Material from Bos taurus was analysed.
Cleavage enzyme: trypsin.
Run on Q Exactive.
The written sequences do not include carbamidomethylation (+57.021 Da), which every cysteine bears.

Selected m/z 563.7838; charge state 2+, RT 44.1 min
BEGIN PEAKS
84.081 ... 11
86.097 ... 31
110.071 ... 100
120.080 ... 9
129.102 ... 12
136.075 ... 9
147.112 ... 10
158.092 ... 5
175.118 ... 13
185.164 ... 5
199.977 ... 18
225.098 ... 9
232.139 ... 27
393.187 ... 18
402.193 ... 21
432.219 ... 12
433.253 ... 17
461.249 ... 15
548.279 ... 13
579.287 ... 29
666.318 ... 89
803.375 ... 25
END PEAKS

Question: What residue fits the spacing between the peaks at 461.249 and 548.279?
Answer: The gap comes to 87.030. The residue that fits is serine (S), residue mass 87.032.

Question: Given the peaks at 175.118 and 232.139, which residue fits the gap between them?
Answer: gap=57.021; residue=glycine (G); residue mass=57.021

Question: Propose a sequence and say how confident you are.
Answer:
#1 (pyro)-QLVHSFAEGR (confident, 99%)

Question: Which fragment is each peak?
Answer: immonium L/I at 86.097, immonium H at 110.071, immonium F at 120.080, y1-NH3 at 158.092, y1 at 175.118, int HS at 225.098, y2 at 232.139, y7-H2O^2 at 393.187, y7^2 at 402.193, y4 at 432.219, a4 at 433.253, b4 at 461.249, b5 at 548.279, y5 at 579.287, y6 at 666.318, y7 at 803.375

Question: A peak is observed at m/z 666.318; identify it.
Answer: m/z 666.318 is assigned as y6, that is, the last 6 residues (SFAEGR), charge 1+.

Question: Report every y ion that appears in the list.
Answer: y1, y2, y4, y5, y6 and y7.

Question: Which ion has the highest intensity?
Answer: For m/z 110.071, the assignment is immonium H: the immonium ion of histidine.

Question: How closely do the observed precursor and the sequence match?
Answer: Theoretical m/z = 563.7856, thus error = -3.2 ppm.